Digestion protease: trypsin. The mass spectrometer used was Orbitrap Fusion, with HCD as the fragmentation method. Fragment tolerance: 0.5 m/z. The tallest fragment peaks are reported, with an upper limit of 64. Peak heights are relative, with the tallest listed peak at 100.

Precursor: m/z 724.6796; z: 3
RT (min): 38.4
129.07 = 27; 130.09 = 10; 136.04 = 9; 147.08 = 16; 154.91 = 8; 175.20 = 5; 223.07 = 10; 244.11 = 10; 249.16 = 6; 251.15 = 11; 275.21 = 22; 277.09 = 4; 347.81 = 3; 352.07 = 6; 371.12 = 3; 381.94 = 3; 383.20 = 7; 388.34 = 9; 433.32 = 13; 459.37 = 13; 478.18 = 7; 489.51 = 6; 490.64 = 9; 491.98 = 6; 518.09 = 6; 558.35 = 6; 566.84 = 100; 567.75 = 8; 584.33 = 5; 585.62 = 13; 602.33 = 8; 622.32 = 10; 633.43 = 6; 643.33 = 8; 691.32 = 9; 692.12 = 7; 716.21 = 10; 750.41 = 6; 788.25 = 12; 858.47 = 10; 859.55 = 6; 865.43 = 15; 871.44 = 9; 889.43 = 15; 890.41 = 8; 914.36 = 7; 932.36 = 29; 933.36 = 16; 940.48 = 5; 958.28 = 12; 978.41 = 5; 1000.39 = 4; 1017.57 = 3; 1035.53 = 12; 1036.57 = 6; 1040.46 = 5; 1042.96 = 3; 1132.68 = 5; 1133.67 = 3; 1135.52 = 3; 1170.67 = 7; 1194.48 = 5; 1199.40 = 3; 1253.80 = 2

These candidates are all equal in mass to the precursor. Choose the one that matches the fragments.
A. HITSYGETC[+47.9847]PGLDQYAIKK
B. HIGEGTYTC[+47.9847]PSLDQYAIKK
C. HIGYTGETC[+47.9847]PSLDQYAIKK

A, which is HITSYGETC[+47.9847]PGLDQYAIKK. b and y ions matched: 22 for A, 16 for B and 16 for C.

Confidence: 0.90
Annotated peaks: 147.08 (y1 +K) | 275.21 (y2 +K) | 388.34 (y3 +I) | 459.37 (y4 +A) | 622.32 (y5 +Y) | 750.41 (y6 +Q) | 865.43 (y7 +D) | 433.32 (y7^2+) | 978.41 (y8 +L) | 1035.53 (y9 +G) | 1132.68 (y10 +P) | 566.84 (y10^2+) | 251.15 (b2 +HI) | 352.07 (b3 +T) | 602.33 (b5 +SY) | 788.25 (b7 +GE) | 889.43 (b8 +T) | 1040.46 (b9 +C[+47.9847]) | 1194.48 (b11 +PG) | 129.07 (y1-18) | 1017.57 (y9-18) | 633.43 (y11-18^2+) | 858.47 (y15-18^2+) | 584.33 (b5-18) | 871.44 (b8-18) | 940.48 (b17-18^2+) | 223.07 (a2) | 136.04 (immonium Y) | 890.41 (b8 isotope) | 1036.57 (y9 isotope) | 1133.67 (y10 isotope)